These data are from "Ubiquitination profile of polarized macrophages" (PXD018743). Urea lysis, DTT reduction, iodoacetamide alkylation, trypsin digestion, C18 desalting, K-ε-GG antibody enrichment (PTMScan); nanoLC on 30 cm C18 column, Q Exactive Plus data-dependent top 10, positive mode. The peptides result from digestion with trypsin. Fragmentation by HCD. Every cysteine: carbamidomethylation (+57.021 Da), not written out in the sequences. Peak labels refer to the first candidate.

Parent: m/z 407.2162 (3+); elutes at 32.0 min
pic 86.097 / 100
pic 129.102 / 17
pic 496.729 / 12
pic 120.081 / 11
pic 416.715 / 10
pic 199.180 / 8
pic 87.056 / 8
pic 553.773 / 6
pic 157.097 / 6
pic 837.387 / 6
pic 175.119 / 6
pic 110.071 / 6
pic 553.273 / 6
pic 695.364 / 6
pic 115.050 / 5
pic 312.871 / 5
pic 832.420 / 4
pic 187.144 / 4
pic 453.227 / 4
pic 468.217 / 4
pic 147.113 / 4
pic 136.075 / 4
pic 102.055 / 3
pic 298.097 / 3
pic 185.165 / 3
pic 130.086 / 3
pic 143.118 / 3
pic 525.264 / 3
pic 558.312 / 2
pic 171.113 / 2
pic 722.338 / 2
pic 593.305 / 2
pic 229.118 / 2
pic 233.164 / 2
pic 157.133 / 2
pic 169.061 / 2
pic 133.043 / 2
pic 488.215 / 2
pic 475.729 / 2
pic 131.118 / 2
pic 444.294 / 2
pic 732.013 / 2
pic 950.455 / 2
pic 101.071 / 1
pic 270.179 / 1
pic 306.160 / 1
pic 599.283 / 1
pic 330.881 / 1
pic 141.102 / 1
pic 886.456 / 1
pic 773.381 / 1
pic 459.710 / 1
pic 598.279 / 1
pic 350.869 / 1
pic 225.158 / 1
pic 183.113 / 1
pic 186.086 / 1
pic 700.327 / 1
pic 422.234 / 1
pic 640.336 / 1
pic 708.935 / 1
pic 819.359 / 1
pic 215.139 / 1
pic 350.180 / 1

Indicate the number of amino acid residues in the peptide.
Residues: 10.

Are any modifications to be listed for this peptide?
Yes, the following: a diglycine remnant of ubiquitin on K8 and oxidation on M9.

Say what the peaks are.
y_1 at 147.113; y_4 at 593.305; y_5 at 722.338; y_6 at 837.387; y_7 at 950.455; y_7²⁺ at 475.729; y_8²⁺ at 525.264; y_9²⁺ at 553.773; b_2 at 171.113; b_3 at 270.179; y_1-H2O at 129.102; y_1-NH3 at 130.086; y_6-H2O at 819.359; y_7-CH4SO at 886.456; a_2 at 143.118; int GV at 157.097; int LD at 229.118; imm(L/I) at 86.097; imm(E) at 102.055

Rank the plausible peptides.
IGVLDEGK[+114.0429]M[+15.9949]K
Probability: 99%
Next best: n/a

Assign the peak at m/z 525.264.
The identity of the m/z 525.264 peak is y_8²⁺: the last 8 residues (VLDEGKMK), charge 2+.

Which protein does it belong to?
Small ribosomal subunit protein uS4 (Rps9, Q6ZWN5), residues 84 to 93.

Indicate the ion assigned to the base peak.
m/z 86.097 is due to imm(L/I), that is, the immonium ion of leucine or isoleucine.

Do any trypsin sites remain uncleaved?
None.